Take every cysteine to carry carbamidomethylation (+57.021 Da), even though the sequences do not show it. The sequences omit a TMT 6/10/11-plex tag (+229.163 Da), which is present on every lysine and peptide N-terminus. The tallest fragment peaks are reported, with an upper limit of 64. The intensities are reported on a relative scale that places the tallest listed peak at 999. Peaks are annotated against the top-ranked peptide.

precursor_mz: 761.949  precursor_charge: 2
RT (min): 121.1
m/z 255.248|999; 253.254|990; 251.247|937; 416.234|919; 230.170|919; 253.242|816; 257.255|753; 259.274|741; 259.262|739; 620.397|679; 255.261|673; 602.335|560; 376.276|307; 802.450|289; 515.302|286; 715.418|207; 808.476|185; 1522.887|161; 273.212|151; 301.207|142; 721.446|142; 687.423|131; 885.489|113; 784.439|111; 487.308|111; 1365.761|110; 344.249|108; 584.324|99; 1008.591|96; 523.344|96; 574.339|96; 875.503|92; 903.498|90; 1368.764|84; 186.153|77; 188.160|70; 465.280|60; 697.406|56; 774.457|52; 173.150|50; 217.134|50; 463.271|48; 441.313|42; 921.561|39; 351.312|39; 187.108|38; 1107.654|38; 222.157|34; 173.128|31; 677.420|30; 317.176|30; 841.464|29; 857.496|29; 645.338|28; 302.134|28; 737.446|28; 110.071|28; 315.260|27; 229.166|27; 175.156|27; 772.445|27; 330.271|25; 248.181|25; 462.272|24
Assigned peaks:
y1: 376.276
y2: 523.344
y3: 620.397
y4: 721.446
y5: 808.476
y6: 921.561
y7: 1008.591
y8: 1107.654
b1: 301.207
b2: 416.234
b3: 515.302
b4: 602.335
b5: 715.418
b6: 802.450
b7: 903.498
b4-H2O: 584.324
b5-H2O: 697.406
b6-H2O: 784.439
b7-H2O: 885.489
a1: 273.212
a3: 487.308
a4: 574.339
a5: 687.423
a6: 774.457
a7: 875.503
p: 1522.887
internal-DVS: 302.134
intact tag: 230.170
Top hit: ADVSISTPFK (99%)
Modified residues: only the fixed ones
Theoretical neutral mass: 1521.8808 Da
Matched intensity: 44%
Bond coverage: 9 of 9
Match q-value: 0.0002
Order not shown by the fragments: none

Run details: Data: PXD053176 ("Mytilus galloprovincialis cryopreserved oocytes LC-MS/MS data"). Sampled organism(s): Mytilus galloprovincialis. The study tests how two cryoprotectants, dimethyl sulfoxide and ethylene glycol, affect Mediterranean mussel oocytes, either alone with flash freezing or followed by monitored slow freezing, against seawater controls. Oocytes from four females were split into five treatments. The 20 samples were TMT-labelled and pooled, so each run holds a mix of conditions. Sample details: material: oocytes; multiplexed conditions: seawater control, DMSO 1.5 M, ethylene glycol 1.5 M, each cryoprotectant with flash freezing or monitored slow freezing; fraction: 5. The proteins were cleaved with trypsin. The mass spectrometer was LTQ Orbitrap Elite.